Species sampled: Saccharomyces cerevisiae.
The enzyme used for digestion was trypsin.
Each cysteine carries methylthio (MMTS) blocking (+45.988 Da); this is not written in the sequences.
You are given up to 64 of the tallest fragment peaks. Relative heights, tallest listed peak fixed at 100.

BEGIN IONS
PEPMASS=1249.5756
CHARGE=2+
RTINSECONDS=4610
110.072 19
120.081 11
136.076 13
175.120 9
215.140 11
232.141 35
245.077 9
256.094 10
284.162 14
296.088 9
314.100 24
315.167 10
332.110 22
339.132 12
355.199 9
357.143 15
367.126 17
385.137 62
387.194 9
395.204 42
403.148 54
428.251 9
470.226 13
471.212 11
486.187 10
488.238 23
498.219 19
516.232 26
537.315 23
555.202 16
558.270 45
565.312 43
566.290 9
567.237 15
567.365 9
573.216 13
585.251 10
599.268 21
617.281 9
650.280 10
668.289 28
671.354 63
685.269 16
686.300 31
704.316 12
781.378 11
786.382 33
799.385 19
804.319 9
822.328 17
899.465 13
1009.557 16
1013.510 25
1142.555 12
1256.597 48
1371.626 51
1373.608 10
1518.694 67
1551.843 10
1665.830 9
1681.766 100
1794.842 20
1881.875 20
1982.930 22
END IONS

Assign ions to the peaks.
120.081 (imm F), 136.076 (imm Y), 175.120 (y1+), 215.140 (int IT), 232.141 (y2+), 245.077 (b2+), 314.100 (b3-H2O+), 332.110 (b3+), 385.137 (b4-H2O+), 395.204 (y3+), 403.148 (b4+), 488.238 (a5+), 498.219 (b5-H2O+), 516.232 (b5+), 558.270 (y4+), 599.268 (b6-H2O+), 617.281 (b6+), 671.354 (y5+), 686.300 (b7-H2O+), 704.316 (b7+), 786.382 (y6+), 799.385 (b8-H2O+), 899.465 (y7+), 1013.510 (y8+), 1142.555 (y9+), 1256.597 (y10+), 1371.626 (y11+), 1518.694 (y12+), 1681.766 (y13+), 1794.842 (y14+), 1881.875 (y15+), 1982.930 (y16+)

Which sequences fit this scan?
EDSAITSIYFDNENLDLYYGR (0.99)

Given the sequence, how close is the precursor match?
Theory gives m/z 1249.5715; the error is then +3.3 ppm.